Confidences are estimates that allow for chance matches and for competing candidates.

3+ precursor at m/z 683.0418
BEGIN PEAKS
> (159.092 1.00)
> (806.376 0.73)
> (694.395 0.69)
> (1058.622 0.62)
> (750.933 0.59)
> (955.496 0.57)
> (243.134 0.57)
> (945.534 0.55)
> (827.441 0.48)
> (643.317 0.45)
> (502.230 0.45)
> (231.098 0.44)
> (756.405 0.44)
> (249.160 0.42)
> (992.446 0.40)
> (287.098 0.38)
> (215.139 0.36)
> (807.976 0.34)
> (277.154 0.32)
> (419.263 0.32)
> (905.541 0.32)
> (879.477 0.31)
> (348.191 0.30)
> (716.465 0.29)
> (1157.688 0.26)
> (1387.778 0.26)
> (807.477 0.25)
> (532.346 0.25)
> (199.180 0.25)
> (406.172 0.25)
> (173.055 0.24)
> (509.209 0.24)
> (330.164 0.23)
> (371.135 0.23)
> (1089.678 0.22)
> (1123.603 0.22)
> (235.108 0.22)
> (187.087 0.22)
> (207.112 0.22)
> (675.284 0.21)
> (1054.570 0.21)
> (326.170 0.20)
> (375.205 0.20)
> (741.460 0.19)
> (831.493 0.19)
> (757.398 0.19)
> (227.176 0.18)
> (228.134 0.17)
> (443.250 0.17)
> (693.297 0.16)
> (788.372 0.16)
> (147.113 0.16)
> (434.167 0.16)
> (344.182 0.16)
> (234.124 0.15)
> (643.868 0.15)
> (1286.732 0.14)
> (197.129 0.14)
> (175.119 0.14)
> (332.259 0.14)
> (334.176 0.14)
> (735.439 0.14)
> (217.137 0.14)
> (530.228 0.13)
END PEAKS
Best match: GDNFLITEVLNDALLGSKK 99%
Modified residues: none | Formula: C91H151N23O30 | Theoretical neutral mass: 2046.0997 Da | Precursor mass error: +1.9 ppm | Bonds covered: 14 of 18 | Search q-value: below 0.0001 | Source protein: Pyruvate kinase (NEMVEDRAFT_v1g157664, A7RER9) | Residues: 184-202 | Species: Nematostella vectensis | Order not fixed by the main ion series: G1-D2, A13-L14, G16-K18
Fragment matches: 147.113 [y1], 173.055 [b2], 287.098 [b3], 326.170 [int. ITE-H2O], 330.164 [int. TEV], 344.182 [int. ITE], 375.205 [int. NFL], 406.172 [a4], 419.263 [y4], 434.167 [b4], 443.250 [int. ITEV], 530.228 [b5-NH3], 532.346 [y5], 643.868 [y12^2], 694.395 [y13^2], 716.465 [y7], 750.933 [y14^2], 807.477 [y15^2], 807.976 [y15^2 isotope], 831.493 [y8], 945.534 [y9], 1058.622 [y10], 1157.688 [y11], 1286.732 [y12], 1387.778 [y13]

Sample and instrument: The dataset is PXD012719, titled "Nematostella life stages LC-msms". Sample: Nematostella vectensis. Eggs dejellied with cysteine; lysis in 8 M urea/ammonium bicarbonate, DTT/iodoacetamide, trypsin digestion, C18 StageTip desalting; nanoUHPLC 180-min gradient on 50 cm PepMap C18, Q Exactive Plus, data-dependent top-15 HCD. Proteolysis: trypsin. Fragment ions were generated by HCD.